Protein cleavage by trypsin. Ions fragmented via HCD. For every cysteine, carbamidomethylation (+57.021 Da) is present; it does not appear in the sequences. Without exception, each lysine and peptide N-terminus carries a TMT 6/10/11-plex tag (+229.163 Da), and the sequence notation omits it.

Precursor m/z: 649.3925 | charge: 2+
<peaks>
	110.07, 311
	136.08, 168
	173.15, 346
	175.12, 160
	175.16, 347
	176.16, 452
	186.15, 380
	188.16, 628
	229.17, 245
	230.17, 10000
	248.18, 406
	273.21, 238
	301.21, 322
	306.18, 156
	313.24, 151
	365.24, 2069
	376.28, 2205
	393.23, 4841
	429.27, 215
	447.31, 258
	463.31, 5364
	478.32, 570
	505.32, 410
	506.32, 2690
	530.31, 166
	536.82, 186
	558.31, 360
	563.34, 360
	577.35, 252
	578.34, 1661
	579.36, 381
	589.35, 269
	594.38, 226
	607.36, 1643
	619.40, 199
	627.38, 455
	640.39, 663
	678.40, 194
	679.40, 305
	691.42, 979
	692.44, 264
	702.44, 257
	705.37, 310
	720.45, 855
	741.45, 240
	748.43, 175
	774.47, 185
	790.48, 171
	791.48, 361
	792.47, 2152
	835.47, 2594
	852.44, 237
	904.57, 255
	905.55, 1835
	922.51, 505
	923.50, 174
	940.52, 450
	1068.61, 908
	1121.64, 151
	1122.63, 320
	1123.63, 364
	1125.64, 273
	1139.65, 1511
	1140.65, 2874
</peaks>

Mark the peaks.
136.08 immonium Y | 230.17 cleaved tag | 365.24 a1 | 376.28 y1 | 393.23 b1 | 463.31 y2 | 478.32 a2 | 506.32 b2 | 578.34 y3 | 589.35 b3-H2O | 607.36 b3 | 640.39 p-H2O++ | 691.42 y4 | 702.44 b4-H2O | 720.45 b4 | 792.47 y5 | 835.47 b5 | 905.55 y6 | 922.51 b6

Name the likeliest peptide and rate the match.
{"YLTLDSK": 0.99}
Probably mixed in: AQEFFAK, 2+, precursor 649.88. Ions: 429.27 b2 | 447.31 y2 | 558.31 b3 | 594.38 y3 | 705.37 b4 | 741.45 y4 | 852.44 b5